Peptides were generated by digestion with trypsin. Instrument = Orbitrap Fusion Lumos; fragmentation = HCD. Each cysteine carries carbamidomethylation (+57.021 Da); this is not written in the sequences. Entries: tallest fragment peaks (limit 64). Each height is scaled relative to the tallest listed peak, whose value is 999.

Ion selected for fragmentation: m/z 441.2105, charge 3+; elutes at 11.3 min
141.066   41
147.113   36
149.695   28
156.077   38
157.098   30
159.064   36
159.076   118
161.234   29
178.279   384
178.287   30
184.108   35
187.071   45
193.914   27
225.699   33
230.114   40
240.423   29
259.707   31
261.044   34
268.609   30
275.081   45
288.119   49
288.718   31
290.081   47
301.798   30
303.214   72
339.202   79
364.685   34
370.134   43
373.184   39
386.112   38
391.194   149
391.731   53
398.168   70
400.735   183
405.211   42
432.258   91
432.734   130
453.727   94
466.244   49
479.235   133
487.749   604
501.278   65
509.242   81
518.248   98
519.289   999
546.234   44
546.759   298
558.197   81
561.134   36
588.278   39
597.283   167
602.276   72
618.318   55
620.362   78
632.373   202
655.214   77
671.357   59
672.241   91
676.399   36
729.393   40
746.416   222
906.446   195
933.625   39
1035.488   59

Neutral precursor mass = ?
Subtract 1.00728 from the m/z and multiply the result by 3: 1320.610 Da.

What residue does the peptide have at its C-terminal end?
Lysine, i.e. K.

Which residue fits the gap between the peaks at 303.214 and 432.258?
The residue mass of glutamate (E) is 129.043, which matches the gap of 129.044.

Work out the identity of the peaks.
y1 +K 147.113 | y2 +R 303.214 | y3 +E 432.258 | y4 +S 519.289 | y5 +I 632.373 | y6 +N 746.416 | y7 +C 906.446 | y7 2+ 453.727 | y8 +E 1035.488 | y8 2+ 518.248 | y9 2+ +G 546.759 | y10 2+ +T 597.283 | b3 +GAT 230.114 | y4-H2O 501.278 | y6-NH3 729.393 | y8-H2O 2+ 509.242 | y10-H2O 2+ 588.278 | b5-H2O 398.168 | b6-H2O 558.197 | b7-H2O 672.241 | int. TG-H2O 141.066 | int. TG 159.076 | int. GE 187.071 | int. CN 275.081 | int. TGE 288.119 | int. EC 290.081 | int. SER 373.184

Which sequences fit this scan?
- GATGECNISERK	confident, 99%

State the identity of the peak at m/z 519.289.
m/z 519.289 is due to y4, that is, the last 4 residues (SERK), charge 1+.

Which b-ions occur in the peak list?
b3.

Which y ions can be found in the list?
y1, y2, y3, y4, y5, y6, y7, y8, y9 and y10.